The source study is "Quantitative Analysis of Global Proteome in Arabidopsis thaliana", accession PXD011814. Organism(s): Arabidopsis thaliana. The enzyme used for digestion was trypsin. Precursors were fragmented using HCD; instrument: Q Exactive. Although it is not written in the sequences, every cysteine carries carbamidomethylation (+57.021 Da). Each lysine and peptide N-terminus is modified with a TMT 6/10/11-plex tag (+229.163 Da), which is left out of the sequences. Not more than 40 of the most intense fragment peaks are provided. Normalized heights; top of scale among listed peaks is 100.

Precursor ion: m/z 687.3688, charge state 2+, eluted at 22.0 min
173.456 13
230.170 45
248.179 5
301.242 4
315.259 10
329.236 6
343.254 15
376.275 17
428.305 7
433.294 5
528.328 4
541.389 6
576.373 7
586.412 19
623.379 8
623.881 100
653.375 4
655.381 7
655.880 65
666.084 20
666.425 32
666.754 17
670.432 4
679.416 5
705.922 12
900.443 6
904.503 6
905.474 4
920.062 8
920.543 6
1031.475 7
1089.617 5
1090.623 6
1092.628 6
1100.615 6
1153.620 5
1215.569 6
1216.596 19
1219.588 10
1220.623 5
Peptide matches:
- LMCSYGGK | 90%
Formula: C54[13C]8H102N12[15N]2O16S2; Backbone bonds with an ion: 5 of 7; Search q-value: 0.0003; Measured neutral mass: 1372.723 Da
Identified fragments:
ion	m/z
cleaved tag	230.170
y1	376.275
b1	343.254
a1	315.259
y7	1031.475
y6	900.443
y2	433.294
y4	653.375